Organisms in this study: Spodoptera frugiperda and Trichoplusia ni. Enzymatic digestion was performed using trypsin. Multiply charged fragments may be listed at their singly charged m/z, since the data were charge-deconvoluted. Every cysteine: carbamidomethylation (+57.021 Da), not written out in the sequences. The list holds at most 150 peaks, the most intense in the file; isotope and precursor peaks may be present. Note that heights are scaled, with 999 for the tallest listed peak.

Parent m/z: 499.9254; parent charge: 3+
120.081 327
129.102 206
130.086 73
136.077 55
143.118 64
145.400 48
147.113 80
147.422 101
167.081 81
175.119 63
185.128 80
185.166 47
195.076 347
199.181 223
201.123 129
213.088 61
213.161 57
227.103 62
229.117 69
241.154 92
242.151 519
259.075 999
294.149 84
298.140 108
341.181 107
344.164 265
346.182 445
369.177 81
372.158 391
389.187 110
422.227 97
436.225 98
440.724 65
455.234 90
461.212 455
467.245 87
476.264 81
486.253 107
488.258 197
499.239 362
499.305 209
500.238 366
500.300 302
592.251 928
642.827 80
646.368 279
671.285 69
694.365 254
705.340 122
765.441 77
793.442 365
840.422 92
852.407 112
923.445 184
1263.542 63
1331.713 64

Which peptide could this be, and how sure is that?
VPQHIAFIMDGNR
Certainty: very strong, 99%

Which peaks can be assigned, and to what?
* 120.081 = immonium F
* 175.119 = y_1
* 344.164 = y_6-H2O 2+
* 346.182 = y_3
* 461.212 = y_4
* 476.264 = int PQHI
* 592.251 = y_5
* 646.368 = b_6
* 694.365 = int PQHIAF
* 705.340 = y_6
* 765.441 = a_7
* 793.442 = b_7
* 852.407 = y_7
* 923.445 = y_8

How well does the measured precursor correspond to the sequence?
The deviation from the calculated m/z of 499.9259 is -1.0 ppm.

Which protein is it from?
Alkyl transferase (LOC113507305, A0A7E5X0I3, Trichoplusia ni), residues 43 to 55.

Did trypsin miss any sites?
Count: 0.